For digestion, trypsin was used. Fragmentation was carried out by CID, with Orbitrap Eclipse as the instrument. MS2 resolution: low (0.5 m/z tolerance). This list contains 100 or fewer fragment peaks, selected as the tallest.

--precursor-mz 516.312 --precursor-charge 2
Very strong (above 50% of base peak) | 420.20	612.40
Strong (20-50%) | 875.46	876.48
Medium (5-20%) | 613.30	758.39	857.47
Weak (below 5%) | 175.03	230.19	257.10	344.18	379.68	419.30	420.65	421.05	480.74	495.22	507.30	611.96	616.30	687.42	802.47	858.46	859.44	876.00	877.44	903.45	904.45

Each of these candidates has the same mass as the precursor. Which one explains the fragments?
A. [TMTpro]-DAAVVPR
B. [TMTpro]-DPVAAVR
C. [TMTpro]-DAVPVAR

Candidate B: [TMTpro]-DPVAAVR. Count the b and y ions that match: 4 for A, 7 for B and 5 for C.

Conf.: firm, 99%
Fragment ions: 175.03 y1, 420.20 b1, 507.30 prec-H2O^2, 612.40 y6, 613.30 y6 13C, 616.30 b3, 687.42 b4, 758.39 b5, 857.47 b6, 858.46 b6 13C